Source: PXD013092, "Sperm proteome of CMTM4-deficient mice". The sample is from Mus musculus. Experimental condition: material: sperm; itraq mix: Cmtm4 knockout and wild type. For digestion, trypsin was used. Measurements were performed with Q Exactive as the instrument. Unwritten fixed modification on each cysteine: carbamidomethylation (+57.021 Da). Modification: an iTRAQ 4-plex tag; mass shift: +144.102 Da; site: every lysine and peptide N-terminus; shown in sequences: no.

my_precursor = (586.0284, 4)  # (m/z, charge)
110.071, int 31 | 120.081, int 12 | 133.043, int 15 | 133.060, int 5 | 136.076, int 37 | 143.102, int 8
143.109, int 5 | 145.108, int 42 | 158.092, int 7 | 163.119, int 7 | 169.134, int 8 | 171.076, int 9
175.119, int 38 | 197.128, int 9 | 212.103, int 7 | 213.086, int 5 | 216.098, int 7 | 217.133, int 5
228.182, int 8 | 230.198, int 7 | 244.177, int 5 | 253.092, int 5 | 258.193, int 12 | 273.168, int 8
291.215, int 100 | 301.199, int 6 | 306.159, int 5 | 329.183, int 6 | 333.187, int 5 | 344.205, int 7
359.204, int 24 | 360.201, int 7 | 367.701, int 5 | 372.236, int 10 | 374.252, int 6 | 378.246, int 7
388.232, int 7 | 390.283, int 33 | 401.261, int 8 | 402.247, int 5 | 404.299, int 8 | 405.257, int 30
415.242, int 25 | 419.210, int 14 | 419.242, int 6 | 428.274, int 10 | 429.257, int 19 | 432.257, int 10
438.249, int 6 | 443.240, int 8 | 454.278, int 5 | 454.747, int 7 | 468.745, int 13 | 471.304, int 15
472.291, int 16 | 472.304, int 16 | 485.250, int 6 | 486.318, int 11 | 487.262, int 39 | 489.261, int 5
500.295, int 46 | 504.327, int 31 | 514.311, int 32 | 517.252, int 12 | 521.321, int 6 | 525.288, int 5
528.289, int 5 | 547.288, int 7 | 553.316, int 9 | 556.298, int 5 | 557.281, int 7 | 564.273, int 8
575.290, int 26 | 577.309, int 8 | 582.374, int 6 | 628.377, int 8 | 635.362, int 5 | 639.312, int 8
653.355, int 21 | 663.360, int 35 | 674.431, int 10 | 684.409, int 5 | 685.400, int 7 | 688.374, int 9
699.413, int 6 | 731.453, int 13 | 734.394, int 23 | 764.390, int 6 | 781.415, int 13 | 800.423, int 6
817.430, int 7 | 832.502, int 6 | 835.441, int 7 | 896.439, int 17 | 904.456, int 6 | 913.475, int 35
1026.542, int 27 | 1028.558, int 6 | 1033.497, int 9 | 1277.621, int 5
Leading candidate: SQTNLTDCPFHDQPHLMR
Confidence: 99%
Modifications: only the fixed ones
Elemental formula: C96[13C]3H153N30[15N]O31S2
Mass error: -0.7 ppm
Intensity explained: 24%
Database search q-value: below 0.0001
From protein: Cystatin-C (Cst3, P21460)
Protein's organism: Mus musculus
Observed mass: 2340.084 Da
Ion assignments:
- intact tag, 145.11
- y1, 175.12
- imm. H, 110.07
- b4, 575.29
- y5, 653.36
- y7, 896.44
- imm. C(cam), 133.04
- y6, 781.42
- imm. F, 120.08
- y8^2+, 517.25
- y8, 1033.50
- b5, 688.37
- y10^2+, 639.31
- b3-H2O, 443.24
- b2, 360.20
- b4-H2O, 557.28
- y1-NH3, 158.09
- y6-NH3, 764.39
- y3, 419.24
- b7, 904.46
- y10, 1277.62
- y4, 556.30
- y2, 306.16